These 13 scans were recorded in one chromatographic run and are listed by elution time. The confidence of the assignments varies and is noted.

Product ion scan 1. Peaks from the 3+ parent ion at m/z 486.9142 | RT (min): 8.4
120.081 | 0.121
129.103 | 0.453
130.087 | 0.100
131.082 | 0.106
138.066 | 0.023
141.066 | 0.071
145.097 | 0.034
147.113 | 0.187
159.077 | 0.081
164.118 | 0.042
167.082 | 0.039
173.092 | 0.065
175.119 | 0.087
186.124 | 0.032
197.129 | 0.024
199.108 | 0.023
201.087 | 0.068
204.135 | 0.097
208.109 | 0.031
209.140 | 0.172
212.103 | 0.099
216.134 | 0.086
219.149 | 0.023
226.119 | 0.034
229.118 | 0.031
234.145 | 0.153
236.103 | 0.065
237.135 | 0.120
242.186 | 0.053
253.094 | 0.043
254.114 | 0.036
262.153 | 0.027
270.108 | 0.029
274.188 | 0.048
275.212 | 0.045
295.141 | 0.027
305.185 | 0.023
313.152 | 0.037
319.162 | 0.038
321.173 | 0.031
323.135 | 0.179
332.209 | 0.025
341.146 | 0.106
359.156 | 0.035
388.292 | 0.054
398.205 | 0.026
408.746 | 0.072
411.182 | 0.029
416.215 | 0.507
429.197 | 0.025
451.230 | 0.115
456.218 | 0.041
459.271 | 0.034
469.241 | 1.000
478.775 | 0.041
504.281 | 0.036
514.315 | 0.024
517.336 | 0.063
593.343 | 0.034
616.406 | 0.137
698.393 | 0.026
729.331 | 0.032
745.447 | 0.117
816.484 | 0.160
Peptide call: HVLTAAHC(cam)IHDGK (confidence 90%)
Precursor mass error: +0.7 ppm
Species: Homo sapiens
What each peak is:
129.103: y1-18
130.087: y1-17
147.113: y1
186.124: y2-18
204.135: y2
209.140: a2
237.135: b2
319.162: y3
332.209: b3-18
456.218: y4
593.343: b6
729.331: y6

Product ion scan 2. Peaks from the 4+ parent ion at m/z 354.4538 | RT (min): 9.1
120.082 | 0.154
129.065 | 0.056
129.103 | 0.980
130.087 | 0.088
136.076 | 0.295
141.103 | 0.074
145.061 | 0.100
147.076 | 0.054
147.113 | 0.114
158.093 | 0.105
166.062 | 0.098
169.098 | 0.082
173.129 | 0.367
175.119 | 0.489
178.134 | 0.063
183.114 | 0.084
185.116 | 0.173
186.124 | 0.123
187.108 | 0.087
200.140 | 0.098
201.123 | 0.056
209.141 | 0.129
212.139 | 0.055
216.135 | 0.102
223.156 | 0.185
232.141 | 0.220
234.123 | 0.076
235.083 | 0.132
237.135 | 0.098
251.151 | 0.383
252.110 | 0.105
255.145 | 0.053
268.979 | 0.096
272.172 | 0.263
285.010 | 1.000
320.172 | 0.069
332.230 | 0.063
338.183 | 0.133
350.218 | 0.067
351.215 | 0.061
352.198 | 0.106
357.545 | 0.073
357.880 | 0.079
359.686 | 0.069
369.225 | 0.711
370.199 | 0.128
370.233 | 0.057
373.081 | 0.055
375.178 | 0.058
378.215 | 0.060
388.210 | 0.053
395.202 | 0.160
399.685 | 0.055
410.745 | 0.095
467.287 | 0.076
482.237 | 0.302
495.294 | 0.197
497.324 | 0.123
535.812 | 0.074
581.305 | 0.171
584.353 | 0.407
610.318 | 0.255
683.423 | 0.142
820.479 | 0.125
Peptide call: GSSLHLHVSKPPR (confidence 99%)
Precursor mass error: +1.4 ppm
Species: Homo sapiens
What each peak is:
145.061: b2
158.093: y1-17
175.119: y1
185.116: y3^2
255.145: y2-17
272.172: y2
320.172: internal SLH-18
338.183: internal SLH
350.218: internal LHV
351.215: y3-18
352.198: y3-17
357.545: y9^3
357.880: y9^3 iso1
369.225: y3
388.210: internal HLH
410.745: y7^2
467.287: y8^2
482.237: b5
497.324: y4
535.812: y9^2
584.353: y5
683.423: y6
820.479: y7

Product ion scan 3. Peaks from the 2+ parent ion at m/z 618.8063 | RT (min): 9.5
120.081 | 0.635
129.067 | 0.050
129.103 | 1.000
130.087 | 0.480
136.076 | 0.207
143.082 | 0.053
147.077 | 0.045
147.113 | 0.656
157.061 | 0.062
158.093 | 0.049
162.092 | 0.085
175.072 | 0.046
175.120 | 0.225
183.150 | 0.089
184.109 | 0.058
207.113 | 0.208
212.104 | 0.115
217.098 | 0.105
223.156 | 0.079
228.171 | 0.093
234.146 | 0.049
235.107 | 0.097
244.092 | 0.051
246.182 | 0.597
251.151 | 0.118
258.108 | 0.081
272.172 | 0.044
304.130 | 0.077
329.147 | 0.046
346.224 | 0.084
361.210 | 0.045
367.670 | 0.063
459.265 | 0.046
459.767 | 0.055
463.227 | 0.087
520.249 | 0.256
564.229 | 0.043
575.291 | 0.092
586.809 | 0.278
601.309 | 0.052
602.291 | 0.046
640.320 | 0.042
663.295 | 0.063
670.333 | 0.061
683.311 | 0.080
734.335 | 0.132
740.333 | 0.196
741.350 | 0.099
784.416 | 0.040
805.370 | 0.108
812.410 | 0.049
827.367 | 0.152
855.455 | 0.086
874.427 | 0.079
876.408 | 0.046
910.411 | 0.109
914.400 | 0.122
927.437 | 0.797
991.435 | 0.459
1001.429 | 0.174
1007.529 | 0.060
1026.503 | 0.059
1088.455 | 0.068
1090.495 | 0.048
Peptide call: RMM(ox)EVAAADVK (confidence 60%) / RM(ox)MEVAAADVK (confidence 40%)
Species: Homo sapiens
What each peak is for the leading candidate:
129.103: y1-18
130.087: y1-17
147.113: y1
228.171: y2-18
246.182: y2
258.108: internal AAD
329.147: internal AAAD
361.210: y3
367.670: b6^2
564.229: b4
586.809: p-64^2
663.295: b5
670.333: b6-64
734.335: b6
784.416: y8-18
805.370: b7
812.410: b8-64
876.408: b8
927.437: b9-64
991.435: b9
1026.503: b10-64
1090.495: b10
Apparently also in the isolation window: FSSSSGYGGGSSR (2+, m/z 618.27): y1 175.120, b2 235.107, y5 463.227, y6 520.249, y7 683.311, y8 740.333, y9 827.367, y10 914.400, y11 1001.429, y12 1088.455

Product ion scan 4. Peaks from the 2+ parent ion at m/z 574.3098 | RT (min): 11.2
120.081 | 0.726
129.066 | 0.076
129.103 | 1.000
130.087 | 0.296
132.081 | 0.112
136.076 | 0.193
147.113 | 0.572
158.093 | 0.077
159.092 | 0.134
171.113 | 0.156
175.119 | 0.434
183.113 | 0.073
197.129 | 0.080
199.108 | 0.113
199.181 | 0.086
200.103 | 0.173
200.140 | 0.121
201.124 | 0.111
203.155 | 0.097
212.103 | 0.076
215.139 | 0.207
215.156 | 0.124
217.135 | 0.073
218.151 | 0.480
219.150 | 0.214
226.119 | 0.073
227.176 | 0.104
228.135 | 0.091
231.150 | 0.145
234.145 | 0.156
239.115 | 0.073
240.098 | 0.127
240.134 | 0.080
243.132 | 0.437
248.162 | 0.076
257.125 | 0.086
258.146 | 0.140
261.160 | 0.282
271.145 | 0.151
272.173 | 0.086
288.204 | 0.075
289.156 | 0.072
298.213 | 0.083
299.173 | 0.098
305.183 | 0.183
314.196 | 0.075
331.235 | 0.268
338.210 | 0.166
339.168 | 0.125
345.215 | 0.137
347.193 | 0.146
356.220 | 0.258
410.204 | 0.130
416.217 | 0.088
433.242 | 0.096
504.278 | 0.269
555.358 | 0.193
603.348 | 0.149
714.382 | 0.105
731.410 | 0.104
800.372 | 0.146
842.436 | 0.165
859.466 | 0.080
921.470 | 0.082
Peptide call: KANLC(cam)TLAEK (confidence 90%)
Precursor mass error: -1.4 ppm
Species: Homo sapiens
What each peak is:
129.103: y1-18
130.087: y1-17
147.113: y1
183.113: b2-17
200.140: b2
258.146: y2-18
347.193: y3

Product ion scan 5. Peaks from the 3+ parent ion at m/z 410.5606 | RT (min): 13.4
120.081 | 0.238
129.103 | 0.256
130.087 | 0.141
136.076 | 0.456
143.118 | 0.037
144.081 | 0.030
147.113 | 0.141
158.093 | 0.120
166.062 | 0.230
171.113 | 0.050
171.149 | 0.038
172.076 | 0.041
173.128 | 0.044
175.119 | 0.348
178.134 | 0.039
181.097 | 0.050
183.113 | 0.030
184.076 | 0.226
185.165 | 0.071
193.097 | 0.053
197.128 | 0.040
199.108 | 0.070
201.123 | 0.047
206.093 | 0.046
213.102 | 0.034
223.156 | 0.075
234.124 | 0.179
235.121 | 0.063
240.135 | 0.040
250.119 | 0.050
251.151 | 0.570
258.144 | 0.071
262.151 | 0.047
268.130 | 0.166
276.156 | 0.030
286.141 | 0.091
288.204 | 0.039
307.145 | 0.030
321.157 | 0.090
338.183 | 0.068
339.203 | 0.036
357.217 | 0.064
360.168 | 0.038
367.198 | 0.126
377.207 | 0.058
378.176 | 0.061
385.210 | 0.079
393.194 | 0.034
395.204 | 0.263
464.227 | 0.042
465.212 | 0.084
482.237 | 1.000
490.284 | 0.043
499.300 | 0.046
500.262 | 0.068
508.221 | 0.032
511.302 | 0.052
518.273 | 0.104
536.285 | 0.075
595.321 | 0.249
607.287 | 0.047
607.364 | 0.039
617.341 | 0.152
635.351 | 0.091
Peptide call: IHPTSVISGYR (confidence 99%)
Precursor mass error: +2.9 ppm
Species: Homo sapiens
What each peak is:
136.076: Imm-Y
158.093: y1-17
171.113: internal PT-28
173.128: internal IS-28
175.119: y1
181.097: internal PT-18
183.113: internal IS-18
199.108: internal PT
201.123: internal IS
223.156: a2
235.121: internal HP
240.135: internal ISG-18
251.151: b2
258.144: internal ISG
268.130: internal PTS-18
286.141: internal PTS
321.157: y2-17
338.183: y2
378.176: y3-17
385.210: internal PTSV
395.204: y3
464.227: y4-18
465.212: y4-17
482.237: y4
518.273: b5-18
536.285: b5
595.321: y5
617.341: b6-18
635.351: b6

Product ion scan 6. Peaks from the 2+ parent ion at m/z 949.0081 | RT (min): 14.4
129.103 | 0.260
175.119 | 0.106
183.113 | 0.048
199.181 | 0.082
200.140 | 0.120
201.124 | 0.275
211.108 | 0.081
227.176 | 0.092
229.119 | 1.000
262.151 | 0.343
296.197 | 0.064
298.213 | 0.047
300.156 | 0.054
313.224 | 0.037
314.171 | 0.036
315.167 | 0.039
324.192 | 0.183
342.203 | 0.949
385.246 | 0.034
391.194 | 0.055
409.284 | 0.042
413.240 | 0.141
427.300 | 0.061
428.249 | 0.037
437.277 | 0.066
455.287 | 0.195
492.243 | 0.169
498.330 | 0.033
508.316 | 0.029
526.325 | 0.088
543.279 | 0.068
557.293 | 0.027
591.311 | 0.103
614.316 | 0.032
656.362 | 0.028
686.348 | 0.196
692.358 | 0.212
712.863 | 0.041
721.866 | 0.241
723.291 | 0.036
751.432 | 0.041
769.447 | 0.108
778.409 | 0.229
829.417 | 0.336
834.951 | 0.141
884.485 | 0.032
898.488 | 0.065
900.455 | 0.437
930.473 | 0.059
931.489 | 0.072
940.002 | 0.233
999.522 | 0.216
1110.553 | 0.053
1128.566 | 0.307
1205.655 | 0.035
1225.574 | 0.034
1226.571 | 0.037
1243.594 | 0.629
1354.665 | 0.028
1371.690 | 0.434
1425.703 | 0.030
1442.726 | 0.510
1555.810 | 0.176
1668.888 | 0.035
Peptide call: EVIIAKDEVAHTVTESR (confidence 99%)
Precursor mass error: +3.4 ppm
Species: Homo sapiens
What each peak is:
175.119: y1
199.181: internal II-28
200.140: internal AK
201.124: a2
211.108: b2-18
227.176: internal II
229.119: b2
262.151: y2
298.213: internal IIA
300.156: internal EVA
313.224: internal IAK
315.167: internal AKD
324.192: b3-18
342.203: b3
391.194: y3
428.249: internal IAKD
437.277: b4-18
455.287: b4
492.243: y4
498.330: a5
508.316: b5-18
526.325: b5
591.311: y5
686.348: y12^2
692.358: y6
712.863: y13-18^2
721.866: y13^2
751.432: b7-18
769.447: b7
778.409: y14^2
829.417: y7
834.951: y15^2
884.485: y16^2
898.488: b8
900.455: y8
940.002: p-18^2
999.522: y9
1110.553: y10-18
1128.566: y10
1205.655: b11
1225.574: y11-18
1226.571: y11-17
1243.594: y11
1354.665: y12-17
1371.690: y12
1425.703: y13-17
1442.726: y13
1555.810: y14
1668.888: y15

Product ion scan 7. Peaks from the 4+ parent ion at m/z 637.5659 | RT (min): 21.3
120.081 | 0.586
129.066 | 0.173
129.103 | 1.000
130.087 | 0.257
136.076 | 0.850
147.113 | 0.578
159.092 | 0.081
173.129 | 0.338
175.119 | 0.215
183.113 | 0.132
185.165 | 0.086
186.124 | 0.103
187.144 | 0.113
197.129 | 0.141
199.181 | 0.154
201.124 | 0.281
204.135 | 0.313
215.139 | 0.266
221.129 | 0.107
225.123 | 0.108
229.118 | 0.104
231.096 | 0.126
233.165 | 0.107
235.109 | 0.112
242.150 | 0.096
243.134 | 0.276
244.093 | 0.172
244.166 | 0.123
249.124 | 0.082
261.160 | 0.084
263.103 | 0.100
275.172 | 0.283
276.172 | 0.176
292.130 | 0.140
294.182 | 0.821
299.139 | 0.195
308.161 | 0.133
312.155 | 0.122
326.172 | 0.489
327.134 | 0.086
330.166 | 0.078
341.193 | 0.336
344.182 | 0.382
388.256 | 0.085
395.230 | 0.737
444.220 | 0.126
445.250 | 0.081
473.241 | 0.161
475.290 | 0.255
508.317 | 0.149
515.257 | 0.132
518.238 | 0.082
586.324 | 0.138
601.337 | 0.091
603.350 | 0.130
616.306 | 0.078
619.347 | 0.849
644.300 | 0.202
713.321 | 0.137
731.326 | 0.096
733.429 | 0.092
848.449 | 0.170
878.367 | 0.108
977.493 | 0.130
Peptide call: SRAEAESM(ox)YQIKYEELQSLAGK (confidence 99%)
Precursor mass error: +0.9 ppm
Species: Homo sapiens
What each peak is:
129.103: y1-18
130.087: y1-17
136.076: Imm-Y
147.113: y1
186.124: y2-18
204.135: y2
242.150: internal LAG
249.124: b5-18^2
275.172: y3
388.256: y4
444.220: b4
475.290: y5
515.257: b5
586.324: y6-17
603.350: y6
616.306: a6
644.300: b6
713.321: b7-18
731.326: b7
878.367: b8

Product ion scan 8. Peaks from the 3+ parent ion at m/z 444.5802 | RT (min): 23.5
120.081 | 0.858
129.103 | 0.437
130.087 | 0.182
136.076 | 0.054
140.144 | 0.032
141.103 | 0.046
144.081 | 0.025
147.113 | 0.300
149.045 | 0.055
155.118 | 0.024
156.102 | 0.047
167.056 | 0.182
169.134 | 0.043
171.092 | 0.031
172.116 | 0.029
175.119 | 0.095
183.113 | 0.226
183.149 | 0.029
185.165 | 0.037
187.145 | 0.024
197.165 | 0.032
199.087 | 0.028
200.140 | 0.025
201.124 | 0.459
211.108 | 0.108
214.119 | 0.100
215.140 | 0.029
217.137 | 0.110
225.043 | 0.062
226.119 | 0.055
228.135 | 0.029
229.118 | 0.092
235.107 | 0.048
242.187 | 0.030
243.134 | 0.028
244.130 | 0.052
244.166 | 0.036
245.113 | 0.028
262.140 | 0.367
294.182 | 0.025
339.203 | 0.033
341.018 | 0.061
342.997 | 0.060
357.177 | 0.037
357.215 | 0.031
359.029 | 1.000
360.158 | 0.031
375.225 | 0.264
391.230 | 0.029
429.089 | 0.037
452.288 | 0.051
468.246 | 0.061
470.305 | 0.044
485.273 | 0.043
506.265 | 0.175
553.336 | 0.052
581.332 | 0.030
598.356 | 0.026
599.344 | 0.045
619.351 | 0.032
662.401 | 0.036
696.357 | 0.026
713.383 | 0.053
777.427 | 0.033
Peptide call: DIKLENLMLDK (confidence 70%) / DLKLENLMLDK (confidence 30%)
What each peak is for the leading candidate:
129.103: y1-18
130.087: y1-17
147.113: y1
201.124: a2
211.108: b2-18
229.118: b2
244.130: y2-18
245.113: y2-17
262.140: y2
339.203: b3-18
357.177: internal LEN
357.215: b3
360.158: internal MLD
375.225: y3
452.288: b4-18
485.273: internal KLEN
506.265: y4
581.332: b5-18
599.344: b5
619.351: y5
696.357: b6-17
713.383: b6

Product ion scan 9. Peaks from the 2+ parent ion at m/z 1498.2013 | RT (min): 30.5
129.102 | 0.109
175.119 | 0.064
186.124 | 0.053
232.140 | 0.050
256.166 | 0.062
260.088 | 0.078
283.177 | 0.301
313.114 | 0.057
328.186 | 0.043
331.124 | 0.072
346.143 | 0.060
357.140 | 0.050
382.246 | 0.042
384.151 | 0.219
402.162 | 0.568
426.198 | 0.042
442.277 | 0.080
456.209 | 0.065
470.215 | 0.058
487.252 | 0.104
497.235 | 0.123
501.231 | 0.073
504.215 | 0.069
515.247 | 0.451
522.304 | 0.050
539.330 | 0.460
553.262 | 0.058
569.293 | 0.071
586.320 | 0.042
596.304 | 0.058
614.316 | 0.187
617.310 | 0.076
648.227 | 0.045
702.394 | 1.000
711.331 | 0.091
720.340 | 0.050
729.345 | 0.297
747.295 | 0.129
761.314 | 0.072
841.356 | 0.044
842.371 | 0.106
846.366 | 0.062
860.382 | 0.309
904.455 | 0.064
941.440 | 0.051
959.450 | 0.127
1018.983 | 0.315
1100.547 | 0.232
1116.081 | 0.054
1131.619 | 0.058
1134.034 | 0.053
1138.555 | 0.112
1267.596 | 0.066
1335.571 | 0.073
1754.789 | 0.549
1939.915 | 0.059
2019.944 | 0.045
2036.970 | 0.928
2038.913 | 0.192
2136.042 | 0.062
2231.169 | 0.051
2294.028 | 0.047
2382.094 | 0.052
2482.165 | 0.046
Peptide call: SGDAAIVDMVPGKPMC(cam)VESFSDYPPLGR (confidence 99%)
Precursor mass error: -1.5 ppm
What each peak is:
175.119: y1
186.124: internal GK
232.140: y2
256.166: internal AAI
260.088: b3
283.177: internal PGK
313.114: b4-18
328.186: internal IVD
331.124: b4
346.143: internal VDM
382.246: internal VPGK
384.151: b5-18
402.162: b5
442.277: y4
487.252: a6
497.235: b6-18
515.247: b6
522.304: y5-17
539.330: y5
586.320: a7
596.304: b7-18
614.316: b7
702.394: y6
711.331: b8-18
729.345: b8
842.371: b9-18
860.382: b9
904.455: y8
941.440: b10-18
959.450: b10
1018.983: y18^2
1134.034: y20^2
1138.555: y10
1267.596: y11
1754.789: y15
1939.915: y17
2019.944: y18-17
2036.970: y18
2136.042: y19
2294.028: b22
2382.094: y21

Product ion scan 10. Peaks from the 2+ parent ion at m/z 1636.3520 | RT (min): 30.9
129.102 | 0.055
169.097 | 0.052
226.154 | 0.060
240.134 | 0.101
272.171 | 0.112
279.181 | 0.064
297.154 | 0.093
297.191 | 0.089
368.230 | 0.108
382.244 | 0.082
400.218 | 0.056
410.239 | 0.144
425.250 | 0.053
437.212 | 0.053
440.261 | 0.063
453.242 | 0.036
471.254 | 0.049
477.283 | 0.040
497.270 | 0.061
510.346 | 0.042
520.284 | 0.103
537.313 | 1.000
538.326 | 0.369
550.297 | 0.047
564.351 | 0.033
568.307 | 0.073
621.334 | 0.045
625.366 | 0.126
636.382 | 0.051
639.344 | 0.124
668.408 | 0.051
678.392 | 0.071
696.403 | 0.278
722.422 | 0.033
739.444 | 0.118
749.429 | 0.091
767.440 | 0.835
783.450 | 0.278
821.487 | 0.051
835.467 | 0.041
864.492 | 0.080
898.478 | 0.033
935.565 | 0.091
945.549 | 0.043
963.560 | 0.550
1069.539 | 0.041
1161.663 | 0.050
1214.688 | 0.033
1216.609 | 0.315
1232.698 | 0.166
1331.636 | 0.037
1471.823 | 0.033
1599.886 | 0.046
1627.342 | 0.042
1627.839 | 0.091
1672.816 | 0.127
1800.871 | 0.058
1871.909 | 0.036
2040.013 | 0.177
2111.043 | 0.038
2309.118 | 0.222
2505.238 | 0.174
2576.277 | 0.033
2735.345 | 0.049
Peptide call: KPAAGLSAAPVPTAPAAGAPLMDFGNDFVPPAPR (confidence 99%)
Precursor mass error: +1.1 ppm
Species: Homo sapiens
What each peak is:
169.097: internal PA
226.154: b2
240.134: internal PAA
272.171: y2
279.181: b3-18
297.154: internal PAAG
297.191: b3
368.230: b4
410.239: internal PAAGL
425.250: b5
440.261: y4
497.270: internal PAAGLS
520.284: y5-17
537.313: y5
625.366: b7
636.382: y6
668.408: a8
678.392: b8-18
696.403: b8
739.444: a9
749.429: b9-18
767.440: b9
783.450: y7
864.492: b10
898.478: y8
935.565: a11
945.549: b11-18
963.560: b11
1069.539: y10
1161.663: b13
1214.688: b14-18
1216.609: y11
1232.698: b14
1331.636: y12
1471.823: b17
1599.886: b19
1627.342: p-18^2
1627.839: p-17^2
1672.816: y15
1800.871: y17
1871.909: y18
2040.013: y20
2111.043: y21
2309.118: y23
2505.238: y25
2576.277: y26

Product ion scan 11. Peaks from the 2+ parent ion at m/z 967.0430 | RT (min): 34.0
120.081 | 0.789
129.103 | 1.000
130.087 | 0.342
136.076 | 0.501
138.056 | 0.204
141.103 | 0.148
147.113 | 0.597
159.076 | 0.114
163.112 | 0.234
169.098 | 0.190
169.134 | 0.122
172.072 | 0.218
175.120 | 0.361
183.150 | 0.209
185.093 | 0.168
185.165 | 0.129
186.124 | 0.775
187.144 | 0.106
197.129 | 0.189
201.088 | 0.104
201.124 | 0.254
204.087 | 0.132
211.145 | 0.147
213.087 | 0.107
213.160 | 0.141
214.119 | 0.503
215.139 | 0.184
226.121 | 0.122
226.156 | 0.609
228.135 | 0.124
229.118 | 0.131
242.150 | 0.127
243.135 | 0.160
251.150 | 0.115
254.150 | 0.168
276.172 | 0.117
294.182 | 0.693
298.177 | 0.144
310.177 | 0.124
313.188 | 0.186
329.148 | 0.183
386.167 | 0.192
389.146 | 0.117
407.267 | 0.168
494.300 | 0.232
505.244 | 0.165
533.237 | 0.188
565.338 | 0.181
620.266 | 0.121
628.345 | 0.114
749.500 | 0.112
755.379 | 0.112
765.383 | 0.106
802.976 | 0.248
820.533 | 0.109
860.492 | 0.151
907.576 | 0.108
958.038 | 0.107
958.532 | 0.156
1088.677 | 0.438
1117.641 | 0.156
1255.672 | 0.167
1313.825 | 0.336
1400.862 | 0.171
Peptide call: NVDGFSPKPVTLLASLFK (confidence 99%)
Precursor mass error: -0.3 ppm
Species: Homo sapiens
What each peak is:
120.081: Imm-F
129.103: y1-18
130.087: y1-17
147.113: y1
159.076: internal AS
169.134: internal PV-28
185.093: internal SP
186.124: a2
187.144: internal TL-28
197.129: internal PV
201.124: internal VT
214.119: b2
215.139: internal TL
226.156: internal PK
276.172: y2-18
294.182: y2
298.177: internal PVT
313.188: internal SPK
329.148: b3
386.167: b4
407.267: y3
494.300: y4
505.244: a5
533.237: b5
565.338: y5
620.266: b6
628.345: b12^2
802.976: y15^2
860.492: y16^2
958.038: p-18^2
958.532: p-17^2
1088.677: y10
1255.672: b12
1313.825: y12
1400.862: y13

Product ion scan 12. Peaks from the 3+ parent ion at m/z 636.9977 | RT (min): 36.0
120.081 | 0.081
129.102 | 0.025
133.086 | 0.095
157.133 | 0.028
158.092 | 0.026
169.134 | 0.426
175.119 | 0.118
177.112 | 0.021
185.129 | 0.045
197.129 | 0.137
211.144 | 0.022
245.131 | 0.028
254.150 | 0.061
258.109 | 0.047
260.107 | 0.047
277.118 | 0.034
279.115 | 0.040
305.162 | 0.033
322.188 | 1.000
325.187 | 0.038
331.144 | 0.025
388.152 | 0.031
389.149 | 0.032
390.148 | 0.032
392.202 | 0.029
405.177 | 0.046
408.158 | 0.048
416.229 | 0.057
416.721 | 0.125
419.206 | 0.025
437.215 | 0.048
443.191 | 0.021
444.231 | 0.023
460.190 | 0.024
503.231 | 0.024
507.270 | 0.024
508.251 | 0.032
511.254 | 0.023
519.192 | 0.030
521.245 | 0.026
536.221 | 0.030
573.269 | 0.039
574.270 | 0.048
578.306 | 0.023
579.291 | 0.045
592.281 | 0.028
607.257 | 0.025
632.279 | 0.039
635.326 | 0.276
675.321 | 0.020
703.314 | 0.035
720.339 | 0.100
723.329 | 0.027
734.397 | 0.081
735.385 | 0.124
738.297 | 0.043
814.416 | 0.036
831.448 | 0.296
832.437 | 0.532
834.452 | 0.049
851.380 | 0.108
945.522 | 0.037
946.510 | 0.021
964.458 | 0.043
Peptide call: LAMQEFMILPVGAANFR as its M+1 isotope (confidence 90%)
What each peak is:
120.081: Imm-F
157.133: a2
158.092: y1-17
169.134: internal PV-28
175.119: y1
185.129: b2
197.129: internal PV
211.144: internal LP
245.131: internal MI
254.150: internal PVG
258.109: internal QE
260.107: internal MQ
277.118: internal EF
279.115: internal FM
305.162: y2-17
322.188: y2
325.187: internal PVGA
331.144: internal AMQ
389.149: internal MQE
390.148: internal EFM-18
392.202: internal FMI
405.177: internal QEF
408.158: internal EFM
416.229: y8^2
419.206: y3-17
444.231: b4
460.190: internal AMQE
507.270: y4
521.245: internal EFMI
536.221: internal MQEF
573.269: b5
574.270: b5 iso1
578.306: y5
635.326: y6
703.314: b6-17
720.339: b6
734.397: y7
814.416: y8-17
831.448: y8
851.380: b7
964.458: b8

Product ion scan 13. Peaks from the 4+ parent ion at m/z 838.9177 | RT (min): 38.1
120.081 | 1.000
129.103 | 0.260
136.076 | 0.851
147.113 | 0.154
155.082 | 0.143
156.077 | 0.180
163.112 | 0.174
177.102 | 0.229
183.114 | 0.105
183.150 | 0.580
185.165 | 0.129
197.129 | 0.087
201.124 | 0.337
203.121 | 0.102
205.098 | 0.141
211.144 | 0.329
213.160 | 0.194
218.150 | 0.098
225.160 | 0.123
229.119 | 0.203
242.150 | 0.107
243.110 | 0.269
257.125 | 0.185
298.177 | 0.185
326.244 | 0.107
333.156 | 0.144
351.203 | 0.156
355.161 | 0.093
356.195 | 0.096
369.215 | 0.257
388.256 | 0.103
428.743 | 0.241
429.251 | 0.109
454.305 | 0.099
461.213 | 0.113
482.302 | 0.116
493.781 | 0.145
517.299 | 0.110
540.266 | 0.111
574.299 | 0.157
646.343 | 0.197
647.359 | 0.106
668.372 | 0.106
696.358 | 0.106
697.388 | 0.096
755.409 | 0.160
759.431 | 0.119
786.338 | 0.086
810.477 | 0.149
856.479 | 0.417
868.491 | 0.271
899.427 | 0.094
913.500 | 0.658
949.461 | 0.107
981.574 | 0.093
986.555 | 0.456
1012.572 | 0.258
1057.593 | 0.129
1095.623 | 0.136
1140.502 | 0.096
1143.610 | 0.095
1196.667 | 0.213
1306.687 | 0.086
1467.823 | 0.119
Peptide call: unassigned

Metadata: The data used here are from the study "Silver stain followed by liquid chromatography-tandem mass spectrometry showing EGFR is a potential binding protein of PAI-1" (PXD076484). Biological source: Homo sapiens. Experimental condition: strain: Panc-1; material: pancreatic ductal adenocarcinoma cells; treatment: pull-down with bait Flag-PAI-1; extract: anti-Flag immunoprecipitate. enzyme=trypsin. Acquired on Q Exactive Plus with HCD.